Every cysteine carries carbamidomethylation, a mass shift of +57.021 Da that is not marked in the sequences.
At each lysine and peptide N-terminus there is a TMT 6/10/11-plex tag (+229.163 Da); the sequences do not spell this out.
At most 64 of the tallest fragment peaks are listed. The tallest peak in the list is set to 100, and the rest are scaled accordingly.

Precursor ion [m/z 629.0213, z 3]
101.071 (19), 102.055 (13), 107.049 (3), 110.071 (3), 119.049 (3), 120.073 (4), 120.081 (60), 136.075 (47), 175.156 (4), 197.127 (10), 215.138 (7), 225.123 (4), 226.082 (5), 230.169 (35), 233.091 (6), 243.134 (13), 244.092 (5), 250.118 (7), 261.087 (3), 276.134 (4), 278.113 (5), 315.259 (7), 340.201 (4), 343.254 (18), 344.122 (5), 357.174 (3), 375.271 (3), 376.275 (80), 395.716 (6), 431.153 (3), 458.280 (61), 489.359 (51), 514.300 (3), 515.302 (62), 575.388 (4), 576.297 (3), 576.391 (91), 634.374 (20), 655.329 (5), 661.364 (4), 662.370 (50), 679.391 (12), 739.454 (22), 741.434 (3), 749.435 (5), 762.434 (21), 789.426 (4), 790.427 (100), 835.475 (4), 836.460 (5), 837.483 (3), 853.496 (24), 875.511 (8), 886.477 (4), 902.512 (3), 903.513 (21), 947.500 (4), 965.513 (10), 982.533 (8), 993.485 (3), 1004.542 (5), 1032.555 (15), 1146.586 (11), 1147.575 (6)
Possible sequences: {"LN(deam)GFQLENYSLK": "almost certain, 99%"}
Modifications: deamidation on N2
Formula: C81[13C]8H139N17[15N]2O25
Calculated monoisotopic mass: 1884.0399 Da
Precursor error: +1.2 ppm
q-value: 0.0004
Protein's organism: Gallus gallus
Precursor neutral mass: 1884.042 Da
Order not shown by the fragments: none
What each peak is:
101.071,immonium Q
102.055,immonium E
120.081,immonium F
136.075,immonium Y
215.138,int LE-CO
225.123,int LE-H2O
226.082,int EN-H2O
230.169,whole tag
243.134,int LE
244.092,int EN
250.118,int NY-CO
276.134,int FQ
278.113,int NY
315.259,a(1)
343.254,b(1)
357.174,int LEN
376.275,y(1)
458.280,b(2)
489.359,y(2)
515.302,b(3)
576.391,y(3)
634.374,a(4)
662.370,b(4)
739.454,y(4)
762.434,a(5)
790.427,b(5)
853.496,y(5)
875.511,a(6)
886.477,b(6)-NH3
903.513,b(6)
965.513,y(6)-NH3
982.533,y(6)
1032.555,b(7)

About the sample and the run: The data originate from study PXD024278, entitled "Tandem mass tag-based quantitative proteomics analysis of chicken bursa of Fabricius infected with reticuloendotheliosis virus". The biological source of the sample is Gallus gallus. Sample details: strain: specific-pathogen-free chicken; material: bursa of Fabricius; fraction: 5. Digestion was done with trypsin. MS instrument: Q Exactive Plus | fragmentation: HCD.